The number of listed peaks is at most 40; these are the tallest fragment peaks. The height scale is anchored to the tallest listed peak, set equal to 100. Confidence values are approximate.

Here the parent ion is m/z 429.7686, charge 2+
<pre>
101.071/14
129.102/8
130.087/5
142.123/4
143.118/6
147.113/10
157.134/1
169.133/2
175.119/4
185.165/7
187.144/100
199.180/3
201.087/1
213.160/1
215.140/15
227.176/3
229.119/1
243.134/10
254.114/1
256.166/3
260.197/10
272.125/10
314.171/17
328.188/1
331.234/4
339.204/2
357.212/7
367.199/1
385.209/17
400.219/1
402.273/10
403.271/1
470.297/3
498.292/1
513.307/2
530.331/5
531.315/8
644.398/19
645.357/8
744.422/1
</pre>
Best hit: TLLEAAIK (high, 99%)
Modifications: none; Elemental formula: C39H71N9O12; Explained intensity: 78%; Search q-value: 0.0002; Residues whose order the peaks leave open: T1-L2
Peak annotations: y1 (147.113), y2 (260.197), y3 (331.234), y4 (402.273), y5 (531.315), y6 (644.398), b2 (215.140), y1-H2O (129.102), y1-NH3 (130.087), y5-H2O (513.307), a2 (187.144), int. LL-CO (199.180), int. EA (201.087), int. LL (227.176), int. LE (243.134), int. EAA-H2O (254.114), int. AAI (256.166), int. EAA (272.125), int. LEA (314.171), int. LEAA (385.209)

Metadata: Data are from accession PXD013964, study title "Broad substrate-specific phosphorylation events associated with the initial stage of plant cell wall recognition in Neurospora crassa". The sample was taken from Neurospora crassa. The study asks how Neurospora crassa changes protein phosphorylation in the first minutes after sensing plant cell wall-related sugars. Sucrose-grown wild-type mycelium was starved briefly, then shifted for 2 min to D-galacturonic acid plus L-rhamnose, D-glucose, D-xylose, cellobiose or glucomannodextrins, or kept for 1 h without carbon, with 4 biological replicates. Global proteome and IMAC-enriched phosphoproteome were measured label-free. The sample: strain: FGSC 2489; genotype: wild type; medium: Vogel's salts, pre-grown on 2% sucrose; treatment: D-galacturonic acid + L-rhamnose; dose: 1 mM each; time: 2 minute. Proteins were digested with trypsin. Instrument | Q Exactive.